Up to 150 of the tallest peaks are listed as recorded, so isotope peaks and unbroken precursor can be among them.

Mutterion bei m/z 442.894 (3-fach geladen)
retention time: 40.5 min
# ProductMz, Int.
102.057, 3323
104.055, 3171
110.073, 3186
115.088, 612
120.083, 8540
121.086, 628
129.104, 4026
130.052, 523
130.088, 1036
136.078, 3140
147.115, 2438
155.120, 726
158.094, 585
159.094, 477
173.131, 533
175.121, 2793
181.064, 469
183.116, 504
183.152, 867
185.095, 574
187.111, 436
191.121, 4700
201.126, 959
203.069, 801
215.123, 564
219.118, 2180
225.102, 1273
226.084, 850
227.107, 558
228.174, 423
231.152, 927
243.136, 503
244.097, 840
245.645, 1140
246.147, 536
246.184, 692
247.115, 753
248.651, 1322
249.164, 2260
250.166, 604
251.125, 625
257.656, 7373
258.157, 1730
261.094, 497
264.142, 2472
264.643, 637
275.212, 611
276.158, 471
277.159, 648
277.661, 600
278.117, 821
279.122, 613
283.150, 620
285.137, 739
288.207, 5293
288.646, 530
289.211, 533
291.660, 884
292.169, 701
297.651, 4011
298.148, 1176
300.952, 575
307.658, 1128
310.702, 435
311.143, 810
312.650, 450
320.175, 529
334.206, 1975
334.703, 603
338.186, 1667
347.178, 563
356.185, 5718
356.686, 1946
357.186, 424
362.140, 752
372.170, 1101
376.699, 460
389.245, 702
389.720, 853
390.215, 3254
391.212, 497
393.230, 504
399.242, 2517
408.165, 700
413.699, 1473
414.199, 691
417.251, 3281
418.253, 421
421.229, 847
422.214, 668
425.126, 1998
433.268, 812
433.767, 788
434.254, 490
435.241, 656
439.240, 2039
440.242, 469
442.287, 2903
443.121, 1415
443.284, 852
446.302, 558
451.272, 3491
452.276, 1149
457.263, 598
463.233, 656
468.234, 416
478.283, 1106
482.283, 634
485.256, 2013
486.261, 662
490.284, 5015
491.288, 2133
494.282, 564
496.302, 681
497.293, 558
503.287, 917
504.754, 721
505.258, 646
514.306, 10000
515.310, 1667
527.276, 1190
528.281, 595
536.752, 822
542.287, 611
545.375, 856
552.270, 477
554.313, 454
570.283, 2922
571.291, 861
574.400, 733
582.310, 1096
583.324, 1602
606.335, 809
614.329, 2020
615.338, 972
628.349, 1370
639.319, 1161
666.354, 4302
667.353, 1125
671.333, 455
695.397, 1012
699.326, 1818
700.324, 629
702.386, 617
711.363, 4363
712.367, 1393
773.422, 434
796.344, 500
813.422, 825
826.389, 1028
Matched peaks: y1 175.121, y2 288.207, y3 417.251, y4 514.306, y4^2 257.656, y5 628.349, b2 292.169, b3 439.240, b4 570.283, b5 699.326, y1-17 158.094, y3-18 399.242, y4-18^2 248.651, b3-18 421.229, b3-17 422.214, b4-18 552.270, b6-17 796.344, a4 542.287, a5 671.333, int. FME 408.165, E immonium 102.057, M immonium 104.055, F immonium 120.083, Y immonium 136.078, F immonium M+1 121.086, y4^2 M+1 258.157, y2 M+1 289.211, y3 M+1 418.253, b3 M+1 440.242, y4 M+1 515.310, b4 M+1 571.291, b5 M+1 700.324
Proposed peptides:
  KYFMENPELR | very high
Intensity explained: 34%; Backbone bonds with an ion: 8 of 9; Protein match: Protein RecA (recA, A0AAW9K4X1); Position in protein: 306-315
Probable second peptide in the scan: LSHFPIM[Oxidation]VDPSHGTGR (4+), giving b2 201.126, b3 338.186, y4 390.215, b4 485.256, y5 527.276, b5 582.310, b6 695.397, y7 711.363, y8 826.389

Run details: Sample details: material: bacterial cells; medium: meat simulation medium; time: exponential growth phase. The protein sample was treated with trypsin for digestion. Recorded with HCD fragmentation (instrument: Q Exactive HF-X).